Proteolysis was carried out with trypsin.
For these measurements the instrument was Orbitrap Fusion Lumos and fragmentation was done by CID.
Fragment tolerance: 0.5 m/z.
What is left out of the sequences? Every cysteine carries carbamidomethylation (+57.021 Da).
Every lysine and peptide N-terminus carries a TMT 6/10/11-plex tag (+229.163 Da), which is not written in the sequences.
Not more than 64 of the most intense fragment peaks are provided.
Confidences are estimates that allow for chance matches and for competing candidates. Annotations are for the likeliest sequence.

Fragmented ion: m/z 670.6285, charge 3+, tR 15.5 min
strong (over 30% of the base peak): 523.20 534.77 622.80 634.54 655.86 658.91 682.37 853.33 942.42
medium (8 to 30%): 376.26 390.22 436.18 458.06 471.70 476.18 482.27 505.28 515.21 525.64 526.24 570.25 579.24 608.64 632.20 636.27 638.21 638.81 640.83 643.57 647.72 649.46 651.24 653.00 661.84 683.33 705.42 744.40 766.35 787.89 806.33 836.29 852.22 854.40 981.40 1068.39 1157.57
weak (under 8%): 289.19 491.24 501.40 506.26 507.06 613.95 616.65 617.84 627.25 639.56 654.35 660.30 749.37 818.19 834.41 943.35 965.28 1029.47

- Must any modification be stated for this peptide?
  Yes, it is modified: oxidation on M13.

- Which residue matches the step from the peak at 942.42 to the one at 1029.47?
  Subtraction gives 87.05, which matches the residue mass of serine (S) (87.03).

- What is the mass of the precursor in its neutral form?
  It is 2008.864 Da, since (m/z − 1.00728) × 3 gives that value.

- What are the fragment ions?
  289.19 [y2] | 436.18 [y3] | 523.20 [y4] | 651.24 [y5] | 766.35 [y6] | 853.33 [y7] | 981.40 [y8] | 1068.39 [y9] | 534.77 [y9++] | 682.37 [b4] | 942.42 [b6] | 1029.47 [b7] | 515.21 [b7++] | 1157.57 [b8] | 579.24 [b8++] | 622.80 [b9++] | 744.40 [b11++] | 787.89 [b12++] | 836.29 [y7-NH3] | 482.27 [y8-H2O++] | 655.86 [y11-H2O++] | 570.25 [b8-H2O++] | 613.95 [b9-H2O++] | 654.35 [a4] | 683.33 [b4 isotope] | 854.40 [y7 isotope] | 943.35 [b6 isotope]

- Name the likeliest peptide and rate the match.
    DSSYPYSQSDQSM[+15.9949]NR	99%

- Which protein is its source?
  BAG family molecular chaperone regulator 4 (BAG4, O95429), residues 297 to 311.